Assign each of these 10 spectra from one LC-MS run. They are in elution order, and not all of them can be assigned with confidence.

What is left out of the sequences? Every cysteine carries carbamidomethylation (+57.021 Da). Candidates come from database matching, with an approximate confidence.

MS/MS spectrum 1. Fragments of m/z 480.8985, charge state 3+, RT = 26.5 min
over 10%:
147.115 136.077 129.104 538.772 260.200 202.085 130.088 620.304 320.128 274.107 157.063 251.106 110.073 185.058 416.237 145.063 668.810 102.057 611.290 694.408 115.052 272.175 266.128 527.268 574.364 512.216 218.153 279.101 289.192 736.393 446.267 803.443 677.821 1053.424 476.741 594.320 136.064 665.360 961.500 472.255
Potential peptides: {"SNYDGTNDKGEIK": 0.99}
Modifications: none
Backbone bonds with an ion: 8 of 12
Taxon: Carnobacterium maltaromaticum
Marked peaks: 102.06 is imm. E | 129.10 is y1-H2O | 130.09 is y1-NH3 | 136.08 is imm. Y | 147.12 is y1 | 185.06 is b2-NH3 | 202.09 is b2 | 251.11 is int YD-CO | 260.20 is y2 | 279.10 is int YD | 446.27 is y4 | 472.26 is y9-H2O²⁺ | 538.77 is y10²⁺ | 574.36 is y5 | 620.30 is y11²⁺ | 668.81 is y12-NH3²⁺ | 803.44 is y7 | 961.50 is y9
Probably mixed in: SGEITSEAAANHPR/3 at m/z 480.57, with 145.06 is b2 | 272.18 is y2 | 274.11 is b3 | 594.32 is y5 | 665.36 is y6 | 736.39 is y7

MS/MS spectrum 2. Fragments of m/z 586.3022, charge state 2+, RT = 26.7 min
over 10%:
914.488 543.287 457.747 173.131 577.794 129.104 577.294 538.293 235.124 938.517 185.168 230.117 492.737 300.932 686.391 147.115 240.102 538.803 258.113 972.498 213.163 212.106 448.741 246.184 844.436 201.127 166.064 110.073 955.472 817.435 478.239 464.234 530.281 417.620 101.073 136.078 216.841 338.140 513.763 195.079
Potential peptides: {"QEPMTSHTLK": 0.90}
Modifications: none
Backbone bonds with an ion: 4 of 9
Taxon: Carnobacterium maltaromaticum
Marked peaks: 101.07 is a1 | 110.07 is imm. H | 129.10 is y1-H2O | 147.12 is y1 | 230.12 is a2 | 240.10 is b2-H2O | 258.11 is b2 | 338.14 is b3-NH3 | 448.74 is y8-H2O²⁺ | 457.75 is y8²⁺ | 577.29 is precursor-H2O²⁺ | 577.79 is precursor-H2O²⁺ iso1 | 686.39 is y6 | 817.44 is y7 | 914.49 is y8

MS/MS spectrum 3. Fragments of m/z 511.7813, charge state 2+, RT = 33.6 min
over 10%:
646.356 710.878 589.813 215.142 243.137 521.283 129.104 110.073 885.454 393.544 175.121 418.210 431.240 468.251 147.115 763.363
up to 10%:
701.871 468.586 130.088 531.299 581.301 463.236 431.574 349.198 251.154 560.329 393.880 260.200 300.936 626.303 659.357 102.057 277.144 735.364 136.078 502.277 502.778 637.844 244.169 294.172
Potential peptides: {"[Gln->pyro-Glu]-QTIHYHIK": 0.90}
Modifications: cyclisation to pyroglutamate on the N-terminus
Backbone bonds with an ion: 5 of 7
Taxon: Carnobacterium maltaromaticum
Marked peaks: 110.07 is imm. H | 129.10 is y1-H2O | 130.09 is y1-NH3 | 136.08 is imm. Y | 147.12 is y1 | 260.20 is y2 | 349.20 is y5²⁺ | 463.24 is b4 | 502.78 is precursor-H2O²⁺ | 560.33 is y4 | 626.30 is b5 | 735.36 is a6 | 763.36 is b6

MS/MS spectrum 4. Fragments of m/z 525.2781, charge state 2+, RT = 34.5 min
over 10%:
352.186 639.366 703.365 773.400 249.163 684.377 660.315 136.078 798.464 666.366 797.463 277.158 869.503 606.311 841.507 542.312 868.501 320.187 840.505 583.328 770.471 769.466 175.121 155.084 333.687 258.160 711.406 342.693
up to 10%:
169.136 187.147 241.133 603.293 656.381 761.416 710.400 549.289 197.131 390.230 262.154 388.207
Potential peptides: {"YLIGNGQER": 0.99}
Modifications: none
Backbone bonds with an ion: 4 of 8
Taxon: Carnobacterium maltaromaticum
Marked peaks: 136.08 is imm. Y | 175.12 is y1 | 249.16 is a2 | 277.16 is b2 | 603.29 is y5 | 660.32 is y6 | 773.40 is y7
Probably mixed in: TRPVETLAPGVM[Oxidation]QR/3 at m/z 524.29, with 258.16 is b2 | 549.29 is y4 | 583.33 is b5 | 606.31 is y5 | 684.38 is b6 | 703.37 is y6 | 797.46 is b7 | 868.50 is b8

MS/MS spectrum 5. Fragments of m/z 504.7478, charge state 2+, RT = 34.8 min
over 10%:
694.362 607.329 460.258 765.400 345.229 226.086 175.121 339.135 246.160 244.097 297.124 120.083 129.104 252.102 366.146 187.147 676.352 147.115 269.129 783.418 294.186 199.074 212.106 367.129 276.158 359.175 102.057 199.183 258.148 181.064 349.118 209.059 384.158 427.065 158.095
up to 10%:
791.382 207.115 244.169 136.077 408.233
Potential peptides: {"ENASFDVAR": 0.99}
Modifications: none
Backbone bonds with an ion: 7 of 8
Taxon: Carnobacterium maltaromaticum
Marked peaks: 102.06 is a1 | 120.08 is imm. F | 158.10 is y1-NH3 | 175.12 is y1 | 226.09 is b2-H2O | 244.10 is b2 | 246.16 is y2 | 297.12 is b3-H2O | 345.23 is y3 | 384.16 is b4-H2O | 460.26 is y4 | 607.33 is y5 | 676.35 is y6-H2O | 694.36 is y6 | 765.40 is y7

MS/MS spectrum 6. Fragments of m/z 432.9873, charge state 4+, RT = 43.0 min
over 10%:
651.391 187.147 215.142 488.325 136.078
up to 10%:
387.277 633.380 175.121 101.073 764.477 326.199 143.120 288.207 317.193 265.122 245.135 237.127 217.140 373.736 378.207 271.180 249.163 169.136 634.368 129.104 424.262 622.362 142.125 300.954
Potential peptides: {"IGKPVFEHFQGQWR": 0.60}
Marked peaks: 143.12 is a2 | 175.12 is y1 | 245.14 is y3²⁺

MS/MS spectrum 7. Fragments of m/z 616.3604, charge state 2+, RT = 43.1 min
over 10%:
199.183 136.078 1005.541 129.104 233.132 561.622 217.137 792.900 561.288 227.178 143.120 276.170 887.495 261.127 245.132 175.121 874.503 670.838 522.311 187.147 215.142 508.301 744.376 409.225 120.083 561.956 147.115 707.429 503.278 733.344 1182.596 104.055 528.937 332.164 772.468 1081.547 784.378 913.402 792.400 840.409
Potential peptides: {"LIMEEVELKK": 0.90}
Modifications: none
Backbone bonds with an ion: 3 of 9
Marked peaks: 104.06 is imm. M | 129.10 is y1-H2O | 147.12 is y1 | 199.18 is a2 | 227.18 is b2 | 503.28 is y8²⁺ | 874.50 is y7 | 1005.54 is y8

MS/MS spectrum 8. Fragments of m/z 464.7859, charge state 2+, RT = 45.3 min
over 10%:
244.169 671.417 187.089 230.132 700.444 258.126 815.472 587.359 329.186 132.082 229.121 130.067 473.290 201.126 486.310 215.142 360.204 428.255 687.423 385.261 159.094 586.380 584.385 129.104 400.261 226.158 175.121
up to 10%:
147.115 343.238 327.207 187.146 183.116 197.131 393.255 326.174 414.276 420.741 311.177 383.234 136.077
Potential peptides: {"IDLTTPIR": 0.90}
Modifications: none
Backbone bonds with an ion: 6 of 7
Marked peaks: 175.12 is y1 | 201.13 is a2 | 229.12 is b2 | 385.26 is y3 | 486.31 is y4 | 587.36 is y5 | 700.44 is y6 | 815.47 is y7
Probably mixed in: AWSGLAVPK/2 at m/z 464.77, with 147.12 is y1 | 244.17 is y2 | 258.13 is b2 | 343.24 is y3 | 414.28 is y4 | 584.39 is y6 | 671.42 is y7

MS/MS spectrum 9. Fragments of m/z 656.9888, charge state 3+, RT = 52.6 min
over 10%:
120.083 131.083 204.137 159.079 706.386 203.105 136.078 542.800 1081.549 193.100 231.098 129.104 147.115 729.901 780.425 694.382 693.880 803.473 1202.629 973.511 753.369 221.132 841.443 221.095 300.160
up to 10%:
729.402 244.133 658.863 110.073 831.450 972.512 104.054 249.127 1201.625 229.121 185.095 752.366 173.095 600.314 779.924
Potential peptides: {"GYMVTAYENVTLWHER": 0.60}
Marked peaks: 104.05 is imm. M | 110.07 is imm. H | 136.08 is imm. Y | 193.10 is a2 | 221.10 is b2 | 841.44 is y6

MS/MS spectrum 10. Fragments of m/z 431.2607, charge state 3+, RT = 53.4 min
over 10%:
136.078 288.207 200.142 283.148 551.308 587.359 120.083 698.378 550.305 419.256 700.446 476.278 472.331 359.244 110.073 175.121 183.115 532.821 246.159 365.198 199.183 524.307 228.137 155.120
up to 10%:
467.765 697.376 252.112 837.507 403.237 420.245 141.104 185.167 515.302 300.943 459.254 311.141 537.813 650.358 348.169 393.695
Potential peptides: {"NLLNHIDILAR": 0.99}
Modifications: none
Backbone bonds with an ion: 9 of 10
Taxon: Carnobacterium maltaromaticum
Marked peaks: 110.07 is imm. H | 175.12 is y1 | 200.14 is a2 | 228.14 is b2 | 246.16 is y2 | 359.24 is y3 | 365.20 is int LNH | 419.26 is y7²⁺ | 467.77 is y8-NH3²⁺ | 472.33 is y4 | 476.28 is y8²⁺ | 515.30 is b9-NH3²⁺ | 524.31 is y9-NH3²⁺ | 532.82 is y9²⁺ | 587.36 is y5 | 700.45 is y6 | 837.51 is y7

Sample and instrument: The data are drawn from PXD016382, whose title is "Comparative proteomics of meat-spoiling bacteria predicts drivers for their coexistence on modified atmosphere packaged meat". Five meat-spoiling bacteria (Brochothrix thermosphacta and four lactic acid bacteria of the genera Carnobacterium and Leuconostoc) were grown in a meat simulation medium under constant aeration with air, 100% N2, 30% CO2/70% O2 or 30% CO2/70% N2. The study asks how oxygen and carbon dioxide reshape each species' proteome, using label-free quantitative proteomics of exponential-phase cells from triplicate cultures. Recorded for this sample: material: bacterial cells; medium: meat simulation medium; time: exponential growth phase. Enzymatic digestion was performed using trypsin. Instrument: Q Exactive HF-X, HCD.